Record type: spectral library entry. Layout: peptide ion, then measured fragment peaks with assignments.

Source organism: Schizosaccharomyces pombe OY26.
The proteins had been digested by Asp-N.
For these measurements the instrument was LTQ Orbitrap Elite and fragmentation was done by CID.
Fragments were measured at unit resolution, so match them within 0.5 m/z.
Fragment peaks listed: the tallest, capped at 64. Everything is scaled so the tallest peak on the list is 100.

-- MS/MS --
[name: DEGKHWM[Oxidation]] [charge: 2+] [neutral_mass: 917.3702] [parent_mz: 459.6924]
mass/charge,Relative intensity,Ion
166.09,8,y1
180.96,9,
216.94,14,a2
226.08,7,
244.07,8,
245.01,9,b2
296.33,8,
313.30,9,
327.06,9,
331.08,20,
335.06,14,
337.63,39,y5^2
338.28,9,
345.03,11,
346.89,7,
347.99,7,
352.11,25,y2
353.08,7,y2 isotope
355.11,21,
361.15,18,
364.98,20,
365.93,8,
370.12,12,
373.06,11,
377.16,8,
380.91,7,
386.45,7,
387.94,10,
393.21,100,
399.79,6,
402.14,31,y6^2
402.82,15,
406.18,12,
407.15,7,
409.95,8,
414.08,9,
415.15,10,
416.15,8,
418.89,33,
420.07,13,
423.12,9,
424.17,39,
425.07,15,
427.75,67,
429.46,7,
430.95,9,
432.19,7,
433.73,14,
489.13,15,y3
490.58,9,
497.16,7,
500.18,6,
513.46,15,
516.38,15,
522.85,13,
527.23,33,
537.23,7,
548.08,11,
549.17,28,b5-H2O
550.29,10,b5-H2O isotope
552.24,7,
674.24,32,y5
675.26,11,y5 isotope
753.21,11,b6
Confidence in the match: confident

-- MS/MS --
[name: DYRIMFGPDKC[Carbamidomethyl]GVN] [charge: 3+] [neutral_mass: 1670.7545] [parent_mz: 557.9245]
mass/charge,Relative intensity,Ion
302.07,1,
326.42,1,
386.78,3,
395.27,17,y7^2
395.88,2,
399.88,3,
404.41,3,
413.91,2,
415.14,2,
419.50,1,
423.87,9,y8^2
428.31,3,
433.41,2,
435.19,3,b3
442.47,5,
445.38,1,
449.36,1,
488.73,2,
490.83,1,
497.45,6,y9^2
498.67,1,
504.78,3,
514.08,2,
520.25,1,
525.42,1,
577.26,1,
590.69,2,
592.40,4,
598.72,1,
601.11,1,
612.83,1,
615.25,1,
618.31,1,
619.41,1,
623.68,2,
627.41,1,
639.30,2,
657.38,2,
675.26,5,y6-NH3
679.37,8,b5
680.40,2,b5 isotope
692.53,4,
697.88,3,
714.34,7,
715.35,2,
721.04,7,b12^2
756.62,2,
761.83,3,
770.65,100,b13^2
772.29,3,y7-NH3
789.34,6,y7
790.35,2,y7 isotope
826.37,10,b6
827.36,5,b6 isotope
828.46,1,
829.34,1,
846.38,4,y8
847.52,1,y8 isotope
861.38,4,
862.42,1,
883.42,8,b7
884.44,4,b7 isotope
993.50,1,
1095.60,1,
Confidence in the match: confident

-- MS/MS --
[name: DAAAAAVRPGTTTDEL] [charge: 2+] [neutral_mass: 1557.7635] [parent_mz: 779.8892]
mass/charge,Relative intensity,Ion
258.12,3,b3
329.23,5,
382.10,5,b5-H2O
400.08,5,b5
401.13,2,
471.16,12,b6
472.22,3,b6 isotope
481.17,2,
557.54,2,
570.22,12,b7
571.20,4,b7 isotope
573.22,2,
578.15,2,y5
629.30,2,
651.30,2,
665.20,2,
702.21,6,
703.43,2,
705.33,2,
714.58,10,b15^2
715.75,2,
717.10,4,
726.34,100,b8
727.34,41,b8 isotope
728.26,6,
729.21,3,
735.34,2,
736.44,2,
748.93,3,
753.23,2,
754.43,2,
815.30,6,y8-H2O
816.37,2,y8-H2O isotope
833.28,85,y8
834.30,30,y8 isotope
835.34,5,
836.63,2,
837.56,2,
839.41,3,
846.71,3,
851.09,3,
858.32,2,
859.30,3,
872.37,2,
880.64,3,
881.81,2,
937.87,2,
971.35,4,y9-H2O
972.40,2,
981.41,5,b11
982.50,4,
989.39,37,y9
990.35,25,y9 isotope
991.34,4,
1082.56,2,b12
1083.44,3,
1088.41,9,y10
1089.45,5,y10 isotope
1113.49,3,
1159.49,10,y11
1160.49,6,y11 isotope
1183.64,3,b13
1230.64,6,y12
1298.65,3,b14
Confidence in the match: confident